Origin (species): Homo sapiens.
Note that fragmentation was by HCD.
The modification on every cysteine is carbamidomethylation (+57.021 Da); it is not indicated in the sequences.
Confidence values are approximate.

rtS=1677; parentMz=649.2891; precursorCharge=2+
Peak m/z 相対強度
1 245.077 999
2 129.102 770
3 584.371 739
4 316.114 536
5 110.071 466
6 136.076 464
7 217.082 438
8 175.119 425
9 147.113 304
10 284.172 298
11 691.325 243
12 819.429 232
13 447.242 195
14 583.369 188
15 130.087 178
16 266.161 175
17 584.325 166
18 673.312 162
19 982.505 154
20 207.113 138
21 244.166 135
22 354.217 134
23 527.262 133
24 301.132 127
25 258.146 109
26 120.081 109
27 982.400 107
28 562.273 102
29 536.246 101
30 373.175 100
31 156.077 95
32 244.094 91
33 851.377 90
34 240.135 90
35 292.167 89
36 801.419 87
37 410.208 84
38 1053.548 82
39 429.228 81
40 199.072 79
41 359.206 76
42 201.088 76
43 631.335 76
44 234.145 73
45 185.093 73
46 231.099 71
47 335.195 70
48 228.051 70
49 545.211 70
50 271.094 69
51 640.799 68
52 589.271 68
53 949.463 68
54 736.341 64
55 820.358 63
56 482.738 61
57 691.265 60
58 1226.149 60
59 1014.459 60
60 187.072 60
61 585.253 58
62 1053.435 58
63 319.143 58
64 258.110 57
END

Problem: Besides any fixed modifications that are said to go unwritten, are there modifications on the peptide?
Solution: Modified: yes (deamidation on N1).

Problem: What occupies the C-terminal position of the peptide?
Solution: The residue is lysine (K).

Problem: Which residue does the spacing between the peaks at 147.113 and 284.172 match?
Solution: The distance between the peaks is 137.059, which fits the residue mass of histidine (H), 137.059.

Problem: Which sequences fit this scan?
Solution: N(+0.98)EAYKEDYHK, probability 0.99

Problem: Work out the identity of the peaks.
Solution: 245.08 is b2, 129.10 is y1-H2O, 316.11 is b3, 110.07 is imm H, 136.08 is imm Y, 217.08 is a2, 147.11 is y1, 284.17 is y2, 447.24 is y3, 130.09 is y1-NH3, 266.16 is y2-H2O, 527.26 is y8++, 301.13 is int YH, 258.15 is int KE, 562.27 is y4, 373.18 is int KED, 240.14 is int KE-H2O, 292.17 is int YK, 410.21 is y6++, 429.23 is y3-H2O, 201.09 is int EA, 228.05 is b2-NH3, 589.27 is b5-H2O, 482.74 is y7-H2O++

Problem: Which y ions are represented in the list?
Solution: y1, y2, y3, y4, y6 and y8.

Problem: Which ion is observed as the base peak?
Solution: The peak at m/z 245.077 is b2: the first 2 residues (NE), charge 1+.